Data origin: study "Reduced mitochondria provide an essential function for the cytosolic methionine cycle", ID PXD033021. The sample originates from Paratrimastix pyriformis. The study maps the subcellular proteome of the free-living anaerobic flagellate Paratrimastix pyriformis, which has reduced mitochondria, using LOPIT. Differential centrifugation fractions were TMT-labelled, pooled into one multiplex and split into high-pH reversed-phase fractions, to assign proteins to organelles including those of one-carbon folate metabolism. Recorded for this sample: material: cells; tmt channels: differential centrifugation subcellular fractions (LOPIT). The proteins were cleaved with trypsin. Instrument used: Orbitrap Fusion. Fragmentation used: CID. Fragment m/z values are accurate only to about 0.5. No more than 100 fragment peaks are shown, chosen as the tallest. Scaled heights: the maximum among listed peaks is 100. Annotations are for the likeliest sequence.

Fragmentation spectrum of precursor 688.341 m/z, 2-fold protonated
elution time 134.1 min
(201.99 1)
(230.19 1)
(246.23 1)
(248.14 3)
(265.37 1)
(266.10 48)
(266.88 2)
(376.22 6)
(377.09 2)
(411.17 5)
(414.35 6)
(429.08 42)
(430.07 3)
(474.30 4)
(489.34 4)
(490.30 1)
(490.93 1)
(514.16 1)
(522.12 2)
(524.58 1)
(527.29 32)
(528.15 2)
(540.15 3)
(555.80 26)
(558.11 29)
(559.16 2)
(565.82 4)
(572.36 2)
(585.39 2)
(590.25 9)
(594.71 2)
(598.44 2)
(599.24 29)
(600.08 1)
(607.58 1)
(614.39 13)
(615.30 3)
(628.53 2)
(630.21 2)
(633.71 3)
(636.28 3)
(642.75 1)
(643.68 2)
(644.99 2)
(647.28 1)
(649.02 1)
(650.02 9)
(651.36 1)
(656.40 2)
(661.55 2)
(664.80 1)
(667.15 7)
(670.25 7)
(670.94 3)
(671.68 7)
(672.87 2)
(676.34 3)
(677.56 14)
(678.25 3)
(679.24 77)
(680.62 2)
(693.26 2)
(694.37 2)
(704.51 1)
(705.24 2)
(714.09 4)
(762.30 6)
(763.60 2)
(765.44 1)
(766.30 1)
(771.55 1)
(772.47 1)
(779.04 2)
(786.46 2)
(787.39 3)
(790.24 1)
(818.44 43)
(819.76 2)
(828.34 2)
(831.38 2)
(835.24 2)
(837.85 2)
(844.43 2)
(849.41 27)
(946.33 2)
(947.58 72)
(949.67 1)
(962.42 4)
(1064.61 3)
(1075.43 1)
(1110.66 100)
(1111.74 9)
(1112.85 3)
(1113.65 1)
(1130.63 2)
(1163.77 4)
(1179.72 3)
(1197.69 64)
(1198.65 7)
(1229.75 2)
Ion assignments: y(2) 266.10, y(3) 429.08, y(4) 558.11, y(6) 762.30, y(7) 849.41, y(8) 962.42, b(2) 414.35, b(3) 527.29, b(4) 614.39, b(6) 818.44, b(7) 947.58, b(8) 1110.66, b(9) 1197.69, y(2)-H2O 248.14, y(3)-H2O 411.17, y(4)-H2O 540.15, b(9)-H2O 1179.72, precursor-H2O++ 679.24, y(3) M+1 430.07, b(3) M+1 528.15, y(4) M+1 559.16, b(4) M+1 615.30, b(8) M+1 1111.74, b(9) M+1 1198.65
Plausible peptides: {"[+229.1629]-ALISGFEYSC[+57.0215]": 0.99}
Formula: C59[13C]4H95N12[15N]O19S
Monoisotopic mass: 1374.6692 Da
Explained intensity: 71%
Bonds covered: 7 of 9
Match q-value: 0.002
From protein: Sterol 4-C-methyltransferase strm-1 (PAPYR_9081, A0ABQ8UBX8)
Location: 238-247
Species: Paratrimastix pyriformis
Termini: one end was not made by the enzyme